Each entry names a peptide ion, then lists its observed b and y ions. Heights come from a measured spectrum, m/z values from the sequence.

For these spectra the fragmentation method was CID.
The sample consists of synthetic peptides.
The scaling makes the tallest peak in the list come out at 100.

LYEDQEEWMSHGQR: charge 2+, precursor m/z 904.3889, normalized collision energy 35
277.155 4 b2
303.178 3 y2
360.199 29 y3
406.197 2 b3
451.208 2 y7++
497.258 37 y4
515.730 2 y8++
521.224 9 b4
580.251 2 y9++
584.290 100 y5
644.280 25 y10++
649.283 6 b5
701.794 44 y11++
715.330 87 y6
766.315 62 y12++
778.325 11 b6
817.333 5 b13++
847.847 31 y13++
1030.452 65 y8
1093.447 16 b8
1159.495 43 y9
1224.488 14 b9
1287.553 24 y10
1311.520 4 b10
1402.580 16 y11
1448.579 21 b11
1505.600 5 b12
1531.623 10 y12
1633.659 11 b13

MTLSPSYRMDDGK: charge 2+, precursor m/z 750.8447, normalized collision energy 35
233.095 2 b2
319.161 13 y3
346.180 2 b3
361.169 2 y6++
433.212 9 b4
434.188 4 y4
442.700 2 y7++
486.216 3 y8++
530.264 2 b5
534.254 23 b9++
565.229 4 y5
578.259 37 y10++
591.768 2 b10++
617.296 7 b6
634.801 40 y11++
649.281 3 b11++
677.792 7 b12++
685.324 23 y12++
721.330 10 y6
884.393 5 y7
936.461 4 b8
971.425 6 y8
1067.501 4 b9
1068.478 100 y9
1155.510 28 y10
1182.528 40 b10
1268.594 10 y11
1297.555 55 b11
1354.577 9 b12
1369.642 2 y12

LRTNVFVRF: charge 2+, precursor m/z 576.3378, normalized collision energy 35
270.192 10 b2
322.187 7 y2
334.200 7 y5++
421.256 7 y3
485.283 20 b4
493.798 80 b8++
519.796 7 y8++
568.324 100 y4
584.352 10 b5
667.393 7 y5
731.420 20 b6
781.436 10 y6
830.488 33 b7
882.483 37 y7

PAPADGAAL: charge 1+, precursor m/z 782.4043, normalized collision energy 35
337.187 4 b4
446.225 5 y5
452.214 10 b5
509.235 3 b6
517.262 2 y6
580.273 7 b7
614.314 100 y7
651.310 13 b8
685.352 3 y8

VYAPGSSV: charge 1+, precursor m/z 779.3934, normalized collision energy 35
446.225 100 y5
517.262 21 y6
575.282 4 b6
662.314 6 b7

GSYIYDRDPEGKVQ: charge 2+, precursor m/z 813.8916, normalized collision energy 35
246.145 1 y2
308.124 2 b3
374.240 1 y3
421.208 3 b4
428.203 1 b7++
431.261 6 y4
464.746 1 y8++
584.271 2 b5
603.791 2 y10++
627.275 3 b11++
657.357 37 y6
660.333 3 y11++
691.323 15 b12++
699.298 5 b6
740.857 100 b13++
741.865 6 y12++
772.384 12 y7
785.381 6 y13++
855.400 5 b7
928.485 17 y8
970.427 84 b8
1043.512 6 y9
1067.479 2 b9
1196.522 25 b10
1206.575 9 y10
1253.543 12 b11
1319.659 1 y11
1381.638 12 b12
1480.707 2 b13

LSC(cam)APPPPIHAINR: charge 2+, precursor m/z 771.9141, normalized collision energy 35
361.154 2 b3
402.246 2 y3
432.191 6 b4
459.269 18 y8++
473.283 2 y4
507.796 10 y9++
529.244 2 b5
556.322 100 y10++
591.841 4 y11++
610.342 5 y5
626.297 1 b6
671.856 5 y12++
715.372 5 y13++
723.426 2 y6
820.479 4 y7
917.532 12 y8
933.486 2 b9
1014.584 26 y9
1070.545 2 b10
1111.637 71 y10
1141.582 2 b11
1182.674 5 y11
1254.666 4 b12
1368.709 11 b13

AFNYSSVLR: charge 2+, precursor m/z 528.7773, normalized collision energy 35
175.119 5 y1
219.113 25 b2
288.203 15 y2
333.156 18 b3
387.271 10 y3
419.725 21 y7++
474.303 24 y4
493.259 9 y8++
496.219 30 b4
561.336 69 y5
583.251 10 b5
670.283 4 b6
724.399 46 y6
769.352 4 b7
838.442 100 y7
882.436 8 b8

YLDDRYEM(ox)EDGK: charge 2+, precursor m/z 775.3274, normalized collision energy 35
277.155 5 b2
319.161 14 y3
392.182 6 b3
413.690 1 b6++
448.204 6 y4
507.209 11 b4
522.227 22 y8++
579.740 84 y9++
595.239 16 y5
637.254 18 y10++
663.310 12 b5
673.764 2 b10++
693.796 6 y11++
702.275 1 b11++
724.282 4 y6
826.373 8 b6
887.345 7 y7
955.416 54 b7
1043.446 20 y8
1102.451 12 b8
1158.473 5 y9
1231.494 22 b9
1273.500 8 y10
1346.521 100 b10
1386.584 1 y11
1403.542 14 b11

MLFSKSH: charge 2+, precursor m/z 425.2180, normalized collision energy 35
156.077 3 y1
243.109 3 y2
245.132 34 b2
303.156 13 y5++
304.167 3 b5++
347.683 6 b6++
359.698 11 y6++
371.204 3 y3
392.200 9 b3
458.236 18 y4
479.232 2 b4
605.304 100 y5
607.327 3 b5
694.359 3 b6
718.388 12 y6

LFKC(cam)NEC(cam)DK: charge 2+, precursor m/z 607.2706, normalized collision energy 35
261.160 4 b2
262.140 4 y2
275.146 4 b4++
276.110 2 y4++
332.168 1 b5++
333.132 2 y5++
389.255 4 b3
396.689 3 b6++
413.147 4 y6++
422.170 10 y3
477.194 66 y7++
534.218 11 b8++
549.285 100 b4
550.729 45 y8++
551.213 24 y4
663.328 7 b5
665.256 13 y5
792.371 13 b6
825.287 39 y6
952.402 4 b7
953.382 35 y7
1067.428 18 b8
1100.450 2 y8